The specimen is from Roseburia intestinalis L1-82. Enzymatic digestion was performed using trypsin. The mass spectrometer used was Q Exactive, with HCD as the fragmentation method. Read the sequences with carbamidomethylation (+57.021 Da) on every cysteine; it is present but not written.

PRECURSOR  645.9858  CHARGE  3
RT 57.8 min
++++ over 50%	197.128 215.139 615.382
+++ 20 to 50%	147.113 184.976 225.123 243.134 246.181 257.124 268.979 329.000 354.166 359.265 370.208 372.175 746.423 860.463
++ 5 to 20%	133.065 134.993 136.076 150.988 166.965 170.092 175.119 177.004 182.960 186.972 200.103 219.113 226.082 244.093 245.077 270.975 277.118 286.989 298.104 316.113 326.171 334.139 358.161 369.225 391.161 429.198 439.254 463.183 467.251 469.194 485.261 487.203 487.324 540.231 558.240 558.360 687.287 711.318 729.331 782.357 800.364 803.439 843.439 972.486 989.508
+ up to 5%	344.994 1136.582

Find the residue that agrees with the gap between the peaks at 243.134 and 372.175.
Taking the difference yields 129.041, in agreement with glutamate (E), residue mass 129.043.

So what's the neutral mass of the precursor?
First m/z − 1.00728, then × 3: 1934.936 Da.

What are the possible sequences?
EIELEDAFENMGAQLVK (99%)

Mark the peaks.
147.11	y1
200.10	AQ internal
215.14	a2
219.11	AF internal
225.12	b2-H2O
226.08	EN-H2O internal
243.13	b2
244.09	EN internal
245.08	ED internal
246.18	y2
257.12	GAQ internal
277.12	FE internal
298.10	EDA-H2O internal
316.11	EDA internal
334.14	DAF internal
354.17	b3-H2O
358.16	LED internal
359.27	y3
370.21	GAQL internal
372.18	b3
391.16	FEN internal
429.20	LEDA internal
463.18	EDAF internal
467.25	b4-H2O
485.26	b4
487.20	ELED internal
487.32	y4
558.36	y5
615.38	y6
711.32	b6-H2O
729.33	b6
746.42	y7
782.36	b7-H2O
800.36	b7
843.44	y8-NH3
860.46	y8
972.49	y9-NH3
989.51	y9
1136.58	y10

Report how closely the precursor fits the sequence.
m/z calculated: 645.9838. Resulting error: +3.1 ppm.

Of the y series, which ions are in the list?
y1, y2, y3, y4, y5, y6, y7, y8, y9 and y10.